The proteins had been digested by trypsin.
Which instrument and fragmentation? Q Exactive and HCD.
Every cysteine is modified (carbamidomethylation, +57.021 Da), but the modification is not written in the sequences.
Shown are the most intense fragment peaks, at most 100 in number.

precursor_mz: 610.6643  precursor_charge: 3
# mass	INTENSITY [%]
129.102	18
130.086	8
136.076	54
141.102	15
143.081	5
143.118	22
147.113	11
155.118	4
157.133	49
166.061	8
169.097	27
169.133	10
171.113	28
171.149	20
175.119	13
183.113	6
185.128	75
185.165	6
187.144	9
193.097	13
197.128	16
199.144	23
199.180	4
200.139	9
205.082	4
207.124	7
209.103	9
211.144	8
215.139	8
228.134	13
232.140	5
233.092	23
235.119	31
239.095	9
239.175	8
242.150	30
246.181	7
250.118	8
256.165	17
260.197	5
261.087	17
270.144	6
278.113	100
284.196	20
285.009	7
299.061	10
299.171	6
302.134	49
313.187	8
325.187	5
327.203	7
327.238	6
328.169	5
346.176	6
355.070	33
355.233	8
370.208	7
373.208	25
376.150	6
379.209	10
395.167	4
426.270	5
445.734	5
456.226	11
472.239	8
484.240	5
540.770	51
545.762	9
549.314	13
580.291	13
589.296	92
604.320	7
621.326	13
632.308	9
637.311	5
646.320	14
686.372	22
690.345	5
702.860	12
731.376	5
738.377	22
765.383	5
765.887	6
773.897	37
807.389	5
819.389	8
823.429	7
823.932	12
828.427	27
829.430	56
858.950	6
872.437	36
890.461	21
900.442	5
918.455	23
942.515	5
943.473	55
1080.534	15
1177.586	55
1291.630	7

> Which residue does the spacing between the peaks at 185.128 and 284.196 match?
The residue mass of valine (V) is 99.068, which matches the gap of 99.068.

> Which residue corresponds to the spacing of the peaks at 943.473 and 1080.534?
The residue matching the gap of 137.061 is histidine (H), residue mass 137.059.

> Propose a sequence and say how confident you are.
LAVAALNPHAGEHGLFGR [0.99]

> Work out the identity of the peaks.
589.296 y11^2; 185.128 b2; 1177.586 y11; 943.473 y9; 540.770 y10^2; 157.133 a2; 773.897 y15^2; 872.437 y8; 235.119 internal PH; 242.150 internal AVA; 171.113 internal AV; 143.118 internal AV-CO; 686.372 y6; 738.377 y14^2; 284.196 b3; 256.165 internal AAL; 1080.534 y10; 646.320 y12^2; 228.134 internal LN; 580.291 y11-H2O^2; 549.314 y5; 175.119 y1; 702.860 y13^2; 823.932 y16^2+i; 379.209 y3; 200.139 internal LN-CO; 209.103 internal HA; 472.239 y9^2; 355.233 b4; 313.187 internal AVAA; 823.429 y16^2; 207.124 internal PH-CO; 1291.630 y12; 370.208 internal AALN; 299.171 internal ALN; 765.887 y15-NH3^2+i; 327.238 a4; 858.950 y17^2; 637.311 y12-H2O^2; 143.081 internal AA; 765.383 y15-NH3^2; 426.270 b5; 232.140 y2; 325.187 internal LNP; 395.167 internal HAGE

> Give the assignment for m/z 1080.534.
The peak at m/z 1080.534 belongs to y10, i.e. the last 10 residues (HAGEHGLFGR), charge 1+.

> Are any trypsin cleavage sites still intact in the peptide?
It has none.

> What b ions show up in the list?
b2, b3, b4 and b5.